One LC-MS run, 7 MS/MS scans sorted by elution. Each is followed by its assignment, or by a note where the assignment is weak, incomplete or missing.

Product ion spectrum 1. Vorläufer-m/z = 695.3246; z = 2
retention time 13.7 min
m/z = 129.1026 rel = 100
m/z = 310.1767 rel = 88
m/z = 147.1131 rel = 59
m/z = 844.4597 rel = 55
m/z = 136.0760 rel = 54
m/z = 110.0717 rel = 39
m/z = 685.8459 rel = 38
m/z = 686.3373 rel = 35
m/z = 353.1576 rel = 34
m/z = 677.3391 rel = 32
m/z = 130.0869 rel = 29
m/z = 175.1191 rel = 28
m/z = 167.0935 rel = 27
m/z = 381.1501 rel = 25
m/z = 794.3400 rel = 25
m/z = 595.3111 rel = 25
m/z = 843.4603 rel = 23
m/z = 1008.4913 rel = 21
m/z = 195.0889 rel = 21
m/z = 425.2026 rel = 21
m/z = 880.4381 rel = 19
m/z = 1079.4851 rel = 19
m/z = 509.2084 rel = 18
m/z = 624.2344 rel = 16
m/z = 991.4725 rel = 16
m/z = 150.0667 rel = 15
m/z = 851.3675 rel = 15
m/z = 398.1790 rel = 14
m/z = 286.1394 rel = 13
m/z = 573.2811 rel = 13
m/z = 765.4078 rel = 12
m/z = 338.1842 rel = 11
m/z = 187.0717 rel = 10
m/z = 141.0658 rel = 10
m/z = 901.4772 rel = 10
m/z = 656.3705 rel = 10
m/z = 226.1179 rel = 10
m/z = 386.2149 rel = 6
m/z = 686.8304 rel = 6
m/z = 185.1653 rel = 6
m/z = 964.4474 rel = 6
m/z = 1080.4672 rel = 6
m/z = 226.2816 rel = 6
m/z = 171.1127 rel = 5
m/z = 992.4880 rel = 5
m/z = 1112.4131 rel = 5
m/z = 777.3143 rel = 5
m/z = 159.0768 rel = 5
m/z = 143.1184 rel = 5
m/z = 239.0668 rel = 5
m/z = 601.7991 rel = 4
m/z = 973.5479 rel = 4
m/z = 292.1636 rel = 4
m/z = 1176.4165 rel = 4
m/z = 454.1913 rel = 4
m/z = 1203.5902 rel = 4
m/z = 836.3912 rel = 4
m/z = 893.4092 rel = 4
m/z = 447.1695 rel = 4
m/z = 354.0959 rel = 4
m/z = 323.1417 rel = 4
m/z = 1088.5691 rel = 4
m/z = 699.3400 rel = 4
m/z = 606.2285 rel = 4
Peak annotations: 147.11 y(1) +K | 310.18 y(2) +Y | 425.20 y(3) +D | 595.31 y(5) +GL | 765.41 y(7) +AV | 880.44 y(8) +D | 1008.49 y(9) +Q | 573.28 y(10)++ +H | 601.80 y(11)++ +G | 187.07 b(2) +GE | 381.15 b(4) +GH | 509.21 b(5) +Q | 624.23 b(6) +D | 794.34 b(8) +AV | 851.37 b(9) +G | 964.45 b(10) +L | 1079.49 b(11) +D | 129.10 y(1)-H2O | 130.09 y(1)-NH3 | 292.16 y(2)-H2O | 677.34 y(6)-NH3 | 991.47 y(9)-NH3 | 606.23 b(6)-H2O | 777.31 b(8)-NH3 | 159.08 a(2) | 353.16 a(4) | 143.12 int(AV-CO) | 167.09 int(GH-CO) | 171.11 int(AV) | 195.09 int(GH) | 286.14 int(DAV) | 110.07 imm. H | 136.08 imm. Y
Sequence: GEGHQDAVGLDYK as its M+1 isotope [very strong]
Explained intensity: 69% | Precursor neutral mass: 1388.635 Da (M+1 peak) | Order not shown by the fragments: G1-E2, A7-V8

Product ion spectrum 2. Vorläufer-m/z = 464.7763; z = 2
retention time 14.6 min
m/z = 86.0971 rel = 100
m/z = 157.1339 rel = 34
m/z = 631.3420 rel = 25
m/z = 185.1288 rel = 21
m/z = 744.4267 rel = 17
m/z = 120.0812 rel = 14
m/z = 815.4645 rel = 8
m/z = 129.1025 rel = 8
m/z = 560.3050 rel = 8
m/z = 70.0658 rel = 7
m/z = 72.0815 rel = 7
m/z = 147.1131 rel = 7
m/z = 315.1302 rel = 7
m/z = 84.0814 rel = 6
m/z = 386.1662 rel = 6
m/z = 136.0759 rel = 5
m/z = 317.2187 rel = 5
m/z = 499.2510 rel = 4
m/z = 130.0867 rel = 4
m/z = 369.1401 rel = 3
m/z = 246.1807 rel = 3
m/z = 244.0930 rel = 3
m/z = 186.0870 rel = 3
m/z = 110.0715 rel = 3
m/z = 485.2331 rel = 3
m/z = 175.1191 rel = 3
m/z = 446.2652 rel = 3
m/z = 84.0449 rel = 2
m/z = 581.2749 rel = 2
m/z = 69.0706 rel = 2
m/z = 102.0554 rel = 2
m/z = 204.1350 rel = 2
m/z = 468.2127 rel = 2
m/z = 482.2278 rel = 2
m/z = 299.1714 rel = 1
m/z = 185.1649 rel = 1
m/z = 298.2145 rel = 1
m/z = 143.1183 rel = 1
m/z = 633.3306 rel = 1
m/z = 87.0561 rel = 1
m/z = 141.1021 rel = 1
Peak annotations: 147.11 y(1) +K | 246.18 y(2) +V | 317.22 y(3) +A | 446.27 y(4) +E | 560.31 y(5) +N | 631.34 y(6) +A | 744.43 y(7) +I | 815.46 y(8) +A | 185.13 b(2) +LA | 298.21 b(3) +I | 129.10 y(1)-H2O | 130.09 y(1)-NH3 | 157.13 a(2) | 186.09 int(AN) | 244.09 int(NE) | 299.17 int(IAN) | 315.13 int(ANE) | 386.17 int(ANEA) | 72.08 imm. V | 84.04 imm. E-H2O | 84.08 imm. K-NH3 | 86.10 imm. L/I | 87.06 imm. N | 102.06 imm. E
Sequence: LAIANEAVK [strong]; IAIAEGQVK [very weak]
The fragments do not clearly separate these candidates.
Explained intensity: 84% | Precursor neutral mass: 927.538 Da | Order not shown by the fragments: none

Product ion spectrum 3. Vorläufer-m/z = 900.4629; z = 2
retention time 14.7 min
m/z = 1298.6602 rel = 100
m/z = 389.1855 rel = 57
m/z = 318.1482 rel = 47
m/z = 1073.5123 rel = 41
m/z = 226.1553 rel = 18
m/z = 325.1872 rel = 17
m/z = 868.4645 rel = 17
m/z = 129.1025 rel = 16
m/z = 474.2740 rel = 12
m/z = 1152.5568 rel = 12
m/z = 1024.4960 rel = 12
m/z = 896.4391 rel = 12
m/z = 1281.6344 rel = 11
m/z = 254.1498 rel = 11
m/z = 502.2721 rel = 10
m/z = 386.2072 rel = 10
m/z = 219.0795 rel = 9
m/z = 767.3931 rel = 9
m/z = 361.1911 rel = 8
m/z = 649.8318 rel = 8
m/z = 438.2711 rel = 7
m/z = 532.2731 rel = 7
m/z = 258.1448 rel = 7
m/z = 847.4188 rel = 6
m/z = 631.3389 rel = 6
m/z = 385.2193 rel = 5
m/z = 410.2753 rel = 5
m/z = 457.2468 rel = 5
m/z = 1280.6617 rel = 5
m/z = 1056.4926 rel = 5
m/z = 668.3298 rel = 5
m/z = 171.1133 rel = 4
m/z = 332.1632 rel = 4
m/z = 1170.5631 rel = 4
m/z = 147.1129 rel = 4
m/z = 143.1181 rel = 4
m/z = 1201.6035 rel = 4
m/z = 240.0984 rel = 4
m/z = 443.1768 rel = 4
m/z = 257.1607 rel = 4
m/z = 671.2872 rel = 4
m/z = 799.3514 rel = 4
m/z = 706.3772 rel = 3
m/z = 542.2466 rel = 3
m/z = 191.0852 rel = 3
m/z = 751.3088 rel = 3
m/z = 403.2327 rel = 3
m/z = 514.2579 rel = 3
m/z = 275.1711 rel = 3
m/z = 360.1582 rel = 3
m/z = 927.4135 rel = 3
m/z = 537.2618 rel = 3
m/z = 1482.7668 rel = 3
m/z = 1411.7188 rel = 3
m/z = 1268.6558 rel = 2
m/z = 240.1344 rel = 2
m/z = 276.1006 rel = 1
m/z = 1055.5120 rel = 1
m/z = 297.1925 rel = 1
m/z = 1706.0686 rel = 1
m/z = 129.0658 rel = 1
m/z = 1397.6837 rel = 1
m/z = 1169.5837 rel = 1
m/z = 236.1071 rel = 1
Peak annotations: 147.11 y(1) +K | 275.17 y(2) +Q | 403.23 y(3) +Q | 532.27 y(4) +E | 171.11 b(2) +GL | 318.15 b(3) +M[Oxidation] | 389.19 b(4) +A | 502.27 b(5) +I | 1169.58 b(11) | 129.10 y(1)-H2O | 257.16 y(2)-H2O | 258.14 y(2)-NH3 | 385.22 y(3)-H2O | 386.21 y(3)-NH3 | 514.26 y(4)-H2O | 254.15 b(3)-CH4SO | 325.19 b(4)-CH4SO | 438.27 b(5)-CH4SO | 1152.56 b(11)-NH3 | 143.12 a(2) | 361.19 a(4) | 474.27 a(5) | 332.16 int(LM[Oxidation]A) | 410.28 int(AIPK) | 443.18 int(PESE) | 668.33 int(PKPESE)
Sequence: GLM[Oxidation]AIPKPESEPEQQK as its M+2 isotope [very strong]
Explained intensity: 46% | Precursor neutral mass: 1798.911 Da (M+2 peak) | Order not shown by the fragments: G1-L2, P6-E11

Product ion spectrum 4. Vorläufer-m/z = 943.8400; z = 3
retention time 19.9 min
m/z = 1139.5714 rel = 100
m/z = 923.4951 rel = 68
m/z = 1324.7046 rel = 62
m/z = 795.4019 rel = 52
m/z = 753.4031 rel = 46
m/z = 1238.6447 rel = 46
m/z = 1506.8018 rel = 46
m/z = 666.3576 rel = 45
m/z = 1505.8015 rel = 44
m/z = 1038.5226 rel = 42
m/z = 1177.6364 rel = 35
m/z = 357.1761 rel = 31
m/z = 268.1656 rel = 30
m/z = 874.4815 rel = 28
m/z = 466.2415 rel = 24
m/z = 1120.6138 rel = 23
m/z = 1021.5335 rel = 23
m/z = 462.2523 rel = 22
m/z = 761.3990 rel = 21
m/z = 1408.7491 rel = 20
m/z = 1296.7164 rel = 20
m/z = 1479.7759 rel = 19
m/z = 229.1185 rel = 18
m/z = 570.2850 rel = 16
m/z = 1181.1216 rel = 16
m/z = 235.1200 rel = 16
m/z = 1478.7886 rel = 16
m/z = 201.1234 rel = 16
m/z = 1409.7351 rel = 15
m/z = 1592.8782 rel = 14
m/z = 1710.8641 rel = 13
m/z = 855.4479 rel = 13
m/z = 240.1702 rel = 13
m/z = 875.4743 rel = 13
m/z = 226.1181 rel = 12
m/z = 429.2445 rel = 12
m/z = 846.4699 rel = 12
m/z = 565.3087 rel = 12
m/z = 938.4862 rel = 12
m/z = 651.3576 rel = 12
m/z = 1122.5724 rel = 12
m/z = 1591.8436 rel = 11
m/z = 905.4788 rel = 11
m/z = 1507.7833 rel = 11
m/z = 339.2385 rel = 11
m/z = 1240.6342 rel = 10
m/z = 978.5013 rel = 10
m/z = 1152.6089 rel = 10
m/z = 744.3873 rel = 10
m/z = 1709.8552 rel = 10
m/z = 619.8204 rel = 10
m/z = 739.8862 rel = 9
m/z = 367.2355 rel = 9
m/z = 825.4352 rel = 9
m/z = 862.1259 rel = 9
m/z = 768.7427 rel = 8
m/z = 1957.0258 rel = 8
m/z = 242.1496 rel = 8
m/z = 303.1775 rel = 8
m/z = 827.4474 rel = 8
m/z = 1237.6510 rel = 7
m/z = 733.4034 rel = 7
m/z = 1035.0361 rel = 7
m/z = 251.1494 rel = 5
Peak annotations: 874.48 y(7) | 1478.79 y(12) | 739.89 y(12)++ | 1591.84 y(13) +L | 251.15 b(2) +HI | 1139.57 b(10) | 570.29 b(10)++ | 1238.64 b(11) +V | 619.82 b(11)++ | 733.40 b(13)++ +LN | 978.50 b(17)++ | 875.47 b(8)-H2O | 1122.57 b(10)-NH3 | 905.48 b(16)-NH3++
Sequence: HIEIKNASM[Oxidation]VVLNFTLQ[Deamidated]FLPRADR [weak]; HIEIKNASM[Oxidation]VVLN[Deamidated]FTLQFLPRADR [very weak]
The fragments leave the site open.
Precursor neutral mass: 2828.498 Da

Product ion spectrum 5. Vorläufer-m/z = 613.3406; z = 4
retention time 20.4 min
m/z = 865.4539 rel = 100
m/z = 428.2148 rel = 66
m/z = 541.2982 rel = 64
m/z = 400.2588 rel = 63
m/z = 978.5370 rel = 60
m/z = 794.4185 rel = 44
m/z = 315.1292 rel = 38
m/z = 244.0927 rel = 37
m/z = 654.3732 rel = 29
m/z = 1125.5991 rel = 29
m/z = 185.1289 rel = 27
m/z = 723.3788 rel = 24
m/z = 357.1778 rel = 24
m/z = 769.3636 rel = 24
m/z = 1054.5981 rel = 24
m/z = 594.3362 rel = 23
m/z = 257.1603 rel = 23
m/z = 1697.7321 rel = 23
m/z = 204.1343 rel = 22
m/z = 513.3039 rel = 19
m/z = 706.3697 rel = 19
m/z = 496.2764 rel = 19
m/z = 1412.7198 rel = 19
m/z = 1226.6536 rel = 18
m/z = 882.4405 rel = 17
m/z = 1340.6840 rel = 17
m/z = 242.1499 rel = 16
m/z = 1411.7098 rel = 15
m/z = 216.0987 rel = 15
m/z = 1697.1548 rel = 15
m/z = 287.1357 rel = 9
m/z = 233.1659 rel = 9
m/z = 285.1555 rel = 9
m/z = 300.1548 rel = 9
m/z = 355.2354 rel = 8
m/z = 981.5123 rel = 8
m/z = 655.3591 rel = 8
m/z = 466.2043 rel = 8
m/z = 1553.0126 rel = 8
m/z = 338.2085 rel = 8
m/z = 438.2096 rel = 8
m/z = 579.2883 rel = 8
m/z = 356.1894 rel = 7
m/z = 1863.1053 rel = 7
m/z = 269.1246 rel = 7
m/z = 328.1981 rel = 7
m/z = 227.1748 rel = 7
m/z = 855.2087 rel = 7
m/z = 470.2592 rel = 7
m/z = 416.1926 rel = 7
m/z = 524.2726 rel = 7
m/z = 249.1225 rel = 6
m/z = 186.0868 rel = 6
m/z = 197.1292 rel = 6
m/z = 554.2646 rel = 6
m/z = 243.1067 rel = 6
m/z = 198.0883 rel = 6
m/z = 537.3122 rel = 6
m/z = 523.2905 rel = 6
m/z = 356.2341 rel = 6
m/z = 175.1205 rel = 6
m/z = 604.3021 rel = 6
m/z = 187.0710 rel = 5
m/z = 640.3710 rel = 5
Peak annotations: 204.13 y(2) +GK | 400.26 y(4) +PV | 537.31 y(5) +H | 594.34 y(6) +G | 723.38 y(7) +E | 794.42 y(8) +A | 865.45 y(9) +A | 978.54 y(10) +I | 1125.60 y(11) +F | 1226.65 y(12) +T | 1340.68 y(13) +N | 706.37 y(14)++ +A | 185.13 b(2) +IA | 300.15 b(3) +D | 428.21 b(4) +Q | 541.30 b(5) +L | 523.29 b(5)-H2O | 524.27 b(5)-NH3 | 513.30 a(5) | 186.09 int(AN) | 187.07 int(AD) | 197.13 int(PV) | 198.09 int(NT-H2O) | 216.10 int(NT) | 227.17 int(LI) | 242.15 int(QL) | 244.09 int(DQ) | 249.12 int(TF) | 269.12 int(ANT-H2O) | 285.16 int(GGGI) | 287.14 int(ANT) | 315.13 int(ADQ) | 355.24 int(QLI) | 357.18 int(DQL) | 470.26 int(DQLI)
Sequence: IADQLIVGGGIANTFIAAEGHPVGK as its M+2 isotope [very strong]
Explained intensity: 71% | Precursor neutral mass: 2449.333 Da (M+2 peak) | Order not shown by the fragments: I1-A2, I6-I11, P22-V23, G24-K25

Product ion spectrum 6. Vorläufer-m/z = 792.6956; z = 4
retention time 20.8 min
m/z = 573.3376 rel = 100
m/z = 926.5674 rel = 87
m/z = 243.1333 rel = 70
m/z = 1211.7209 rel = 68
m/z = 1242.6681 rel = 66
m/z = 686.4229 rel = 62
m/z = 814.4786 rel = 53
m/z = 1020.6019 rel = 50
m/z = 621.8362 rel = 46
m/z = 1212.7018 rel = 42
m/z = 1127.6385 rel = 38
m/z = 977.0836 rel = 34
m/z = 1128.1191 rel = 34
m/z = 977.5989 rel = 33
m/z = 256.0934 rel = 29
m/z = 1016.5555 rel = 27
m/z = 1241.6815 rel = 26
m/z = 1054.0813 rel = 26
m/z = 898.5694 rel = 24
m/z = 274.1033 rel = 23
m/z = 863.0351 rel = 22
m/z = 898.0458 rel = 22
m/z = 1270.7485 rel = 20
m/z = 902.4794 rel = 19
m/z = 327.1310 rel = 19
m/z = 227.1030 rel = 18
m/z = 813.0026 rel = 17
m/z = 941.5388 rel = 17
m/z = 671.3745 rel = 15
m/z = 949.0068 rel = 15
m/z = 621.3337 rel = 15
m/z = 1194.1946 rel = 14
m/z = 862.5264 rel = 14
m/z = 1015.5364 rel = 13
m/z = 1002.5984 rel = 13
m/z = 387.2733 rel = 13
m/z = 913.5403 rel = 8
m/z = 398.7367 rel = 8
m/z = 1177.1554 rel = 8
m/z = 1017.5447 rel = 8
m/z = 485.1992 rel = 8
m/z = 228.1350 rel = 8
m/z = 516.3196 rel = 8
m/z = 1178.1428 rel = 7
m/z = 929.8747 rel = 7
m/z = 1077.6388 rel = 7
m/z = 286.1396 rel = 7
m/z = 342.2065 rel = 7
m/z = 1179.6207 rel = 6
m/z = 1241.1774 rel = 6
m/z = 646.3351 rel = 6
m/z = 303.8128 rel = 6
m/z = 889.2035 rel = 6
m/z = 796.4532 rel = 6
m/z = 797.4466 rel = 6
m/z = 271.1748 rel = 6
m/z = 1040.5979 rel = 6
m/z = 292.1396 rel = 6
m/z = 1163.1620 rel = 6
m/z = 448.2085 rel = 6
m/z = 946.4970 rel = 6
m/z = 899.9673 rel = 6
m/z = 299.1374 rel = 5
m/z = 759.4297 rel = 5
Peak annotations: 387.27 y(3) +VIR | 516.32 y(4) +E | 573.34 y(5) +G | 686.42 y(6) +I | 814.48 y(7) +Q | 913.54 y(8) +V | 1270.75 y(11) +PLF | 813.00 y(14)++ +VRV | 862.53 y(15)++ +V | 898.05 y(16)++ +A | 926.57 y(17)++ +G | 977.08 y(18)++ +T | 1020.60 y(19)++ +S | 1211.72 y(23)++ | 941.54 y(28)+++ | 274.10 b(3) +GDT | 949.01 b(21)++ | 1054.08 b(23)++ +PL | 1177.16 b(25)++ +FV | 1241.18 b(26)++ +Q | 271.17 y(2)-NH3 | 796.45 y(7)-H2O | 797.45 y(7)-NH3 | 398.74 y(7)-H2O++ | 256.09 b(3)-H2O | 327.13 b(4)-H2O | 485.20 b(6)-H2O | 448.21 b(11)-H2O++ | 228.14 int(VQ) | 286.14 int(GEV) | 863.04 y(15)++ isotope | 1241.68 b(26)++ isotope
Sequence: GDTAGTGGKPATLSTGAVVRVPLFVQIGEVIR as its M+1 isotope [very strong]
Explained intensity: 58% | Precursor neutral mass: 3166.753 Da (M+1 peak) | Order not shown by the fragments: G1-T3, G5-K9, P10-L13, V19-V21, P22-L23, V30-R32

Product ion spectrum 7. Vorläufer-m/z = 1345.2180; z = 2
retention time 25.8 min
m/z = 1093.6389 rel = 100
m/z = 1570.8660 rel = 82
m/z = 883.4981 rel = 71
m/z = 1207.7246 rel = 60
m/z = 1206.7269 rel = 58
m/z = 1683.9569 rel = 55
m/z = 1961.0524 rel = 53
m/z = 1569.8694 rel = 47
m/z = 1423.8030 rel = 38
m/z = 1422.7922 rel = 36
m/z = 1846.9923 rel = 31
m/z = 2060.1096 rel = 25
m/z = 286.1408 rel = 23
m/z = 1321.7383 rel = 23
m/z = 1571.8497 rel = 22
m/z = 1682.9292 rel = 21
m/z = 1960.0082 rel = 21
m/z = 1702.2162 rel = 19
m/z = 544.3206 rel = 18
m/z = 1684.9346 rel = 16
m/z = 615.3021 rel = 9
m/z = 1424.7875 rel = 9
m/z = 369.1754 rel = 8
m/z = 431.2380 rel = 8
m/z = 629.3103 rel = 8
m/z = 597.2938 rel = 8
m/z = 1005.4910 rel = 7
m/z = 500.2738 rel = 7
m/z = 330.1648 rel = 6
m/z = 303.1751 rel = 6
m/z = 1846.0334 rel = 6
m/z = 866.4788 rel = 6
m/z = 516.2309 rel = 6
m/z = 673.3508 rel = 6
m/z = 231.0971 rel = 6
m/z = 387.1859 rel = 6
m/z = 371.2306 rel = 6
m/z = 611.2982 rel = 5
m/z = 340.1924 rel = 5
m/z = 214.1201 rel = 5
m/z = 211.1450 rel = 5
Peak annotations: 303.18 y(2) +QR | 431.24 y(3) +Q | 544.32 y(4) +L | 673.35 y(5) +E | 883.50 y(7) +PL | 1093.64 y(9) +PL | 1206.73 y(10) +L | 1321.74 y(11) +D | 1422.79 y(12) +T | 1569.87 y(13) +F | 1682.93 y(14) +L | 1846.03 y(15) +Y | 1961.05 y(16) +N[Deamidated] | 2060.11 y(17) +V | 286.14 b(3) +LGD | 500.27 b(5) +IT | 629.31 b(6) +E | 866.48 y(7)-NH3 | 611.30 b(6)-H2O | 211.15 int(LP) | 231.10 int(TE) | 330.16 int(DIT) | 387.19 int(GDIT) | 1207.72 y(10) isotope | 1423.80 y(12) isotope | 1570.87 y(13) isotope
Sequence: LGDITEVN[Deamidated]YLFTDLPLPLELQQR as its M+1 isotope [moderate]; LGDITEVNYLFTDLPLPLELQQR as its M+2 isotope [very weak]
The 1 Da shift has two readings: isotope or deamidation.
Precursor neutral mass: 2688.421 Da (M+1 peak)

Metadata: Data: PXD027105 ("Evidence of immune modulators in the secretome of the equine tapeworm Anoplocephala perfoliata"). Experimental condition: organism: Anoplocephala perfoliata; material: excretory-secretory products (culture supernatant of adult worms); medium: supplemented DMEM; time: 5 h in vitro maintenance. The proteins had been digested by trypsin. For these measurements the instrument was Q Exactive HF.